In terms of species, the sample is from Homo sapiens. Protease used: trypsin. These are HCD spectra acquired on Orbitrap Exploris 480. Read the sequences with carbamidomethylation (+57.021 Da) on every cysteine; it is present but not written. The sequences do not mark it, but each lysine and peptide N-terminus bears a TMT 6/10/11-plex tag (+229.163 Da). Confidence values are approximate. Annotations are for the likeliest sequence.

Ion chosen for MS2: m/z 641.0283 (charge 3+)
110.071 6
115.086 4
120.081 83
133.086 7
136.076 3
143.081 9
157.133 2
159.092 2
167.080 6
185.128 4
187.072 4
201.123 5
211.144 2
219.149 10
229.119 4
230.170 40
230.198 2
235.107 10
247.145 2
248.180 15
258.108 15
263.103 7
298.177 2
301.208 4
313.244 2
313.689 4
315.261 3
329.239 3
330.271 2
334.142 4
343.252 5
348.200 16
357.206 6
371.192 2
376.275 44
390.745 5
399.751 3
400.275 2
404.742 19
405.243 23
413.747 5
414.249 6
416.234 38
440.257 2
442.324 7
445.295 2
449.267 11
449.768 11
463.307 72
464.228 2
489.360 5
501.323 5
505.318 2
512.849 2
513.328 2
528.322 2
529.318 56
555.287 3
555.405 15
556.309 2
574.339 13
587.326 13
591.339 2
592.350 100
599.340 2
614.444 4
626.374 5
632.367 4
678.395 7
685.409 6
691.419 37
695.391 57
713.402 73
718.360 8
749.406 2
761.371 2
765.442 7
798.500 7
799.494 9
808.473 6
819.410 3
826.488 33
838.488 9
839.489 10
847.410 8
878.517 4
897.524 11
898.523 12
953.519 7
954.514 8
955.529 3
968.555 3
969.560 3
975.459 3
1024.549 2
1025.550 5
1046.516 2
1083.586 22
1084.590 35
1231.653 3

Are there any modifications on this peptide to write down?
No, none.

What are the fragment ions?
376.275: y(1) | 463.307: y(2) | 592.350: y(3) | 691.419: y(4) | 838.488: y(5) | 953.519: y(6) | 1024.549: y(7) | 301.208: b(1) | 416.234: b(2) | 529.318: b(3) | 626.374: b(4) | 713.402: b(5) | 826.488: b(6) | 897.524: b(7) | 968.555: b(8) | 1083.586: b(9) | 445.295: y(2)-H2O | 574.339: y(3)-H2O | 695.391: b(5)-H2O | 808.473: b(6)-H2O | 501.323: a(3) | 685.409: a(5) | 115.086: AA-CO internal | 143.081: AA internal | 157.133: LA-CO internal | 185.128: LA internal | 187.072: AD internal | 201.123: SL internal | 211.144: LP internal | 219.149: FV-CO internal | 229.119: DL internal | 235.107: DF-CO internal | 247.145: FV internal | 258.108: AAD internal | 263.103: DF internal | 298.177: LPS internal | 334.142: ADF internal | 371.192: LAAD internal | 120.081: imm(F) | 230.170: cleaved tag | 898.523: b(7) M+1 | 969.560: b(8) M+1

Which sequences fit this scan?
ADLPSLAADFVESK (0.99)

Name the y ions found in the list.
y1, y2, y3, y4, y5, y6 and y7.

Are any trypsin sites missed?
It has none.

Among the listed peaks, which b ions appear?
b1, b2, b3, b4, b5, b6, b7, b8 and b9.

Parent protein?
Albumin (ALB, P02768), residues 324 to 337.